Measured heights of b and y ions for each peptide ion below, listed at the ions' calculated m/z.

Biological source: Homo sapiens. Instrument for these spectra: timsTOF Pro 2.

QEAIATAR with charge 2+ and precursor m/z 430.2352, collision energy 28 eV
418.241 / 1.00 (y4)
602.362 / 0.63 (y6)
329.146 / 0.32 (b3)
731.405 / 0.23 (y7)
531.325 / 0.22 (y5)
347.204 / 0.22 (y3)

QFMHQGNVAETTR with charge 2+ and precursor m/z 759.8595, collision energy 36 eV
1112.544 / 1.00 (y10)
975.485 / 0.84 (y9)
544.234 / 0.55 (b4)
276.134 / 0.35 (b2)
672.292 / 0.18 (b5)
1243.552 / 0.18 (b11)
790.405 / 0.16 (y7)
847.427 / 0.16 (y8)

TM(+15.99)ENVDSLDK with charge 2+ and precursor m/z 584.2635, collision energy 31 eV
577.283 / 1.00 (y5)
676.351 / 0.65 (y6)
462.256 / 0.63 (y4)
790.394 / 0.57 (y7)
919.437 / 0.57 (y8)
375.224 / 0.24 (y3)

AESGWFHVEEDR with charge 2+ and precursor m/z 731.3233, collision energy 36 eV
548.231 / 1.00 (y4)
647.299 / 0.94 (y5)
931.427 / 0.93 (y7)
784.358 / 0.92 (y6)
290.146 / 0.81 (y2)
531.220 / 0.67 (b5)
345.140 / 0.56 (b4)
678.288 / 0.52 (b6)
914.416 / 0.37 (b8)
1261.560 / 0.31 (y10)
288.119 / 0.29 (b3)
419.188 / 0.22 (y3)
1174.528 / 0.21 (y9)
815.347 / 0.13 (b7)

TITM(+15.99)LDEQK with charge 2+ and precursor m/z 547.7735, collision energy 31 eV
519.241 / 1.00 (y4)
880.408 / 1.00 (y7)
215.139 / 0.74 (b2)
463.222 / 0.74 (b4)
820.376 / 0.64 (b7)
779.360 / 0.59 (y6)
404.214 / 0.56 (y3)
632.325 / 0.54 (y5)

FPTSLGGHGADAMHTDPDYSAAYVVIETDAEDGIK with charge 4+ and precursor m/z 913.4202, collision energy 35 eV
848.400 / 1.00 (y8)
1064.955 / 0.69 (b21++)
1281.074 / 0.68 (b25++)
726.367 / 0.63 (y13++)
1100.474 / 0.62 (b22++)
632.325 / 0.56 (y6)
1090.526 / 0.56 (y10)
747.352 / 0.51 (y7)
1182.005 / 0.40 (b23++)
1288.663 / 0.32 (y12)
977.442 / 0.19 (y9)
1189.595 / 0.18 (y11)
1270.578 / 0.16 (y23++)
922.452 / 0.15 (y17++)

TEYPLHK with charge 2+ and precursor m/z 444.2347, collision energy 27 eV
494.309 / 1.00 (y4)
657.372 / 0.80 (y5)
284.172 / 0.70 (y2)
231.098 / 0.39 (b2)
397.256 / 0.22 (y3)
741.357 / 0.21 (b6)
394.161 / 0.10 (b3)
491.214 / 0.09 (b4)
786.414 / 0.09 (y6)

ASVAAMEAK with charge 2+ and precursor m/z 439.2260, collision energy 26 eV
620.307 / 1.00 (y6)
329.182 / 0.55 (b4)
549.270 / 0.55 (y5)
218.150 / 0.34 (y2)
806.408 / 0.29 (y8)
478.233 / 0.28 (y4)
719.376 / 0.25 (y7)
347.193 / 0.23 (y3)
531.260 / 0.11 (b6)
258.145 / 0.05 (b3)

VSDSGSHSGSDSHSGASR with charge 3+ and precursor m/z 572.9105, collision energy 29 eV
809.328 / 1.00 (y17++)
351.170 / 0.91 (y7++)
446.188 / 0.83 (b5)
708.298 / 0.71 (y15++)
390.210 / 0.68 (y4)
333.188 / 0.55 (y3)
664.782 / 0.51 (y14++)
765.812 / 0.49 (y16++)
477.242 / 0.43 (y5)
307.654 / 0.36 (y6++)

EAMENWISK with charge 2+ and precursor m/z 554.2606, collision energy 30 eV
647.351 / 1.00 (y5)
776.394 / 0.57 (y6)
347.229 / 0.48 (y3)
533.308 / 0.31 (y4)
907.434 / 0.30 (y7)
332.127 / 0.29 (b3)
978.471 / 0.27 (y8)
761.292 / 0.16 (b6)
234.145 / 0.15 (y2)
874.376 / 0.14 (b7)

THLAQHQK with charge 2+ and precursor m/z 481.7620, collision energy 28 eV
239.114 / 1.00 (b2)
611.326 / 0.98 (y5)
688.353 / 0.93 (b6)
551.294 / 0.91 (b5)
412.230 / 0.87 (y3)
423.235 / 0.80 (b4)
275.171 / 0.71 (y2)
540.289 / 0.67 (y4)
352.198 / 0.64 (b3)
724.410 / 0.62 (y6)

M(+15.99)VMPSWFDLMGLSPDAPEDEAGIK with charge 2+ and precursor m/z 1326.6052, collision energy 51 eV
378.152 / 1.00 (b3)
748.316 / 1.00 (b6)
517.298 / 0.98 (y5)
1141.537 / 0.83 (y11)
562.236 / 0.50 (b5)
388.255 / 0.46 (y4)
317.218 / 0.42 (y3)
1228.569 / 0.42 (y12)
632.325 / 0.25 (y6)
858.420 / 0.23 (y8)

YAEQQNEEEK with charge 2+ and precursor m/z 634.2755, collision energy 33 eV
364.150 / 1.00 (b3)
492.209 / 0.91 (b4)
235.108 / 0.89 (b2)
648.284 / 0.88 (y5)
534.241 / 0.84 (y4)
1033.443 / 0.77 (y8)
776.342 / 0.62 (y6)
405.198 / 0.52 (y3)
734.310 / 0.50 (b6)
1104.480 / 0.49 (y9)
992.396 / 0.40 (b8)
276.155 / 0.35 (y2)
904.401 / 0.34 (y7)
620.267 / 0.26 (b5)